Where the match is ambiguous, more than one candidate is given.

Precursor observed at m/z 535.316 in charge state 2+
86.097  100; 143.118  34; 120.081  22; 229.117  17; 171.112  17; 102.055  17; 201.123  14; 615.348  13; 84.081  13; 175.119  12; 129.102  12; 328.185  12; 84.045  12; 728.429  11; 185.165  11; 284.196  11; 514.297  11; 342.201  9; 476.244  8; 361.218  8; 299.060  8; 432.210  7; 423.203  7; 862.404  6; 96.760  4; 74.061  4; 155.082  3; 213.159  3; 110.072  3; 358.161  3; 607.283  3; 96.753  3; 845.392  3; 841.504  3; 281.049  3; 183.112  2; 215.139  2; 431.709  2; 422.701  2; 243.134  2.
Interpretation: LDILTPIER, probability 0.99
Elemental formula: C48H84N12O15
Matched intensity: 52%
Bonds covered: 5 of 8
Order not fixed by the main ion series: L1-D2, P6-E8
Fragment matches: 175.12: y1, 514.30: y4, 615.35: y5, 728.43: y6, 841.50: y7, 229.12: b2, 342.20: b3, 201.12: a2, 215.14: internal LT, 243.13: internal IE, 74.06: immonium T, 84.05: immonium E-H2O, 86.10: immonium L/I, 102.06: immonium E
Likely co-fragmented peptide: AVLVDLEPGTMDSVR/3 at m/z 534.61, with 171.11: b2, 284.20: b3, 361.22: y3, 476.24: y4, 607.28: y5, 862.40: y8

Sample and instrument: The sample comes from Trichoplax sp. H2. Conditions of this sample: material: whole animals. Protein digestion was performed with trypsin. Which instrument and fragmentation? Q Exactive and HCD.